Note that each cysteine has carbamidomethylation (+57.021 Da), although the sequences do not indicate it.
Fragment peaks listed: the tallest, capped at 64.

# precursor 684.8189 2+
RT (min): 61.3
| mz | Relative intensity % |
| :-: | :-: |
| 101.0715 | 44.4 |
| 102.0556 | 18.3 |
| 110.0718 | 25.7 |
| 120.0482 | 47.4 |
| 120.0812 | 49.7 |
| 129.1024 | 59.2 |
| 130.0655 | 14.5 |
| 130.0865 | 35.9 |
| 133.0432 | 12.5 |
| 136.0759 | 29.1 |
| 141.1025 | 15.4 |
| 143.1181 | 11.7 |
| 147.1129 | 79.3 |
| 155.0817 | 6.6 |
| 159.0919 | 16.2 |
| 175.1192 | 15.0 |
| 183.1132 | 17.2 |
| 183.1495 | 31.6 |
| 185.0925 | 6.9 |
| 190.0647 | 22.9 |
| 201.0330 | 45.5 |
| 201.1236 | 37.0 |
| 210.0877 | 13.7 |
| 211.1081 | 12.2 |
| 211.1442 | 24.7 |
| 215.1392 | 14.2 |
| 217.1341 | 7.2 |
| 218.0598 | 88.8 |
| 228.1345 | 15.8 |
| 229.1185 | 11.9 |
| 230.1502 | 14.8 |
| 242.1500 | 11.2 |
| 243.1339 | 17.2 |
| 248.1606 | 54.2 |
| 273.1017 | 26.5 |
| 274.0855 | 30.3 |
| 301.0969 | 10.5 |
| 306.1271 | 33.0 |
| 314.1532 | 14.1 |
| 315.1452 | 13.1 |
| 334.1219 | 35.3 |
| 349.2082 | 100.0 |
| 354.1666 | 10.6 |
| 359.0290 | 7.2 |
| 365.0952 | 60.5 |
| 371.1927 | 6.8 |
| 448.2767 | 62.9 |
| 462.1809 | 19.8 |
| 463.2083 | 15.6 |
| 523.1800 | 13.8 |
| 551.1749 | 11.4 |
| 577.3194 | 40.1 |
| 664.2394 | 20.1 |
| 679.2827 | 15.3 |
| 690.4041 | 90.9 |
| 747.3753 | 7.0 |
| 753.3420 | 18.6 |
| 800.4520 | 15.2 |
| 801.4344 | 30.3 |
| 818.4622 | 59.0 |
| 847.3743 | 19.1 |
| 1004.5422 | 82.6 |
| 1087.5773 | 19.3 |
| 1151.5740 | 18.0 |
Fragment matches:
147.1129  y(1) +K
248.1606  y(2) +T
349.2082  y(3) +T
448.2767  y(4) +V
577.3194  y(5) +E
690.4041  y(6) +L
818.4622  y(7) +Q
1004.5422  y(8) +W
1151.5740  y(9) +M[+15.9949]
218.0598  b(2) +GC
365.0952  b(3) +M[+15.9949]
551.1749  b(4) +W
129.1024  y(1)-H2O
130.0865  y(1)-NH3
230.1502  y(2)-H2O
800.4520  y(7)-H2O
801.4344  y(7)-NH3
1087.5773  y(9)-CH4SO
301.0969  b(3)-CH4SO
190.0647  a(2)
523.1800  a(4)
183.1132  int(VT-H2O)
201.1236  int(VT)
211.1081  int(EV-H2O)
215.1392  int(LE-CO)
229.1185  int(EV)
242.1500  int(QL)
243.1339  int(LE)
306.1271  int(M[+15.9949]W-CO)
315.1452  int(WQ)
334.1219  int(M[+15.9949]W)
371.1927  int(QLE)
462.1809  int(M[+15.9949]WQ)
101.0715  immonium Q
102.0556  immonium E
133.0432  immonium C(cam)
159.0919  immonium W
Peptide matches:
1) GCM[+15.9949]WQLEVTTK [confident]
Molecular formula: C58H93N15O19S2; Calculated mass: 1367.6214 Da; Precursor error: +1.4 ppm; Explained intensity: 70%; Bond coverage: 9 of 10; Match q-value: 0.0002; Stretches of unproven order: G1-C2

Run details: The proteins had been digested by trypsin. Recorded on Q Exactive.